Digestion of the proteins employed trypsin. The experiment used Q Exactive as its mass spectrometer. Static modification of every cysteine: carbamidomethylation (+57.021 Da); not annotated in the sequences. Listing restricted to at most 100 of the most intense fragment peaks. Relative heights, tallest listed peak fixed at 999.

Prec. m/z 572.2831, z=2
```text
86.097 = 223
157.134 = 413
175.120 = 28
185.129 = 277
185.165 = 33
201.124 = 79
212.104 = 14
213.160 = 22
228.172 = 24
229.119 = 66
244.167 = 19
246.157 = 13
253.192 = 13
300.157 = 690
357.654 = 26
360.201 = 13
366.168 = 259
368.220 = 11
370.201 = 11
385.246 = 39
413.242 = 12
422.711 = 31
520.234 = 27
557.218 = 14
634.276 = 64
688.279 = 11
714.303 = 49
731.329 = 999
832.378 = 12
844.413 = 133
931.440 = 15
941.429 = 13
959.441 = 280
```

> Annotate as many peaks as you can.
* 175.120 = y1
* 246.157 = y2
* 360.201 = y3
* 520.234 = y4
* 634.276 = y5
* 731.329 = y6
* 366.168 = y6++
* 844.413 = y7
* 422.711 = y7++
* 959.441 = y8
* 185.129 = b2
* 300.157 = b3
* 413.242 = b4
* 714.303 = y6-NH3
* 357.654 = y6-NH3++
* 941.429 = y8-H2O
* 157.134 = a2
* 385.246 = a4
* 201.124 = internal LD-CO
* 212.104 = internal PN
* 229.119 = internal LD
* 557.218 = internal PNCNA
* 86.097 = immonium L/I

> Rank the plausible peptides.
ALDLPNCNAR - very strong

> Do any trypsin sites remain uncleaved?
Zero missed sites.